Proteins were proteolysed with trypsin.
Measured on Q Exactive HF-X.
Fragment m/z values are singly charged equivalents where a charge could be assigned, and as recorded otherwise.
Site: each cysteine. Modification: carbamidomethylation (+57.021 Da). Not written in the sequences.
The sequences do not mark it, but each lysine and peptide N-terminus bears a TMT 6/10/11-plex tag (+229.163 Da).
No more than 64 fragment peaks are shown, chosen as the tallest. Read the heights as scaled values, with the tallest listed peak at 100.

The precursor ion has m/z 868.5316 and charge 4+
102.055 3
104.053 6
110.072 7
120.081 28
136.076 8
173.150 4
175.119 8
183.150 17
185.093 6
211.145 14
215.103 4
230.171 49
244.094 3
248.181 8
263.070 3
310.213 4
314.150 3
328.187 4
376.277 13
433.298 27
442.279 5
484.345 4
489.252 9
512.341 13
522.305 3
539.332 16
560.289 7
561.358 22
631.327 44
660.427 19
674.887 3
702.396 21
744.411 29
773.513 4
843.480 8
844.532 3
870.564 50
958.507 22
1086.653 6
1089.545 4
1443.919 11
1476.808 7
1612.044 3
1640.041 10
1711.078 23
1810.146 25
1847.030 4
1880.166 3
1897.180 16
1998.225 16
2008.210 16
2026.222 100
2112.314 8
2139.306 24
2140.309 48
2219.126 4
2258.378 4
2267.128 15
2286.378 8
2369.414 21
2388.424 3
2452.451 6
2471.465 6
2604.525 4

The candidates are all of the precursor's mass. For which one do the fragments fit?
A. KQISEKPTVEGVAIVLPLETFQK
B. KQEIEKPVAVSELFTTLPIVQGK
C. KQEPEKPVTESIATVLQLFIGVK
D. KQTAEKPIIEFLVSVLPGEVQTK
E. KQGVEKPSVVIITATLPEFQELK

B, i.e. KQEIEKPVAVSELFTTLPIVQGK.

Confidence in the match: 0.99
Marked peaks:
* 376.277 = y1
* 433.298 = y2
* 561.358 = y3
* 660.427 = y4
* 773.513 = y5
* 870.564 = y6
* 844.532 = b3
* 1086.653 = b5
* 1443.919 = b6
* 1640.041 = b8
* 1711.078 = b9
* 1810.146 = b10
* 1897.180 = b11
* 2026.222 = b12
* 2139.306 = b13
* 2286.378 = b14
* 1880.166 = b11-NH3
* 2008.210 = b12-H2O
* 2369.414 = b15-H2O
* 2471.465 = b16-NH3
* 1612.044 = a8
* 1998.225 = a12
* 2258.378 = a14
* 183.150 = int(LP-CO)
* 211.145 = int(LP)
* 310.213 = int(PIV)
* 102.055 = immonium E
* 120.081 = immonium F
* 230.171 = intact tag
* 2140.309 = b13 13C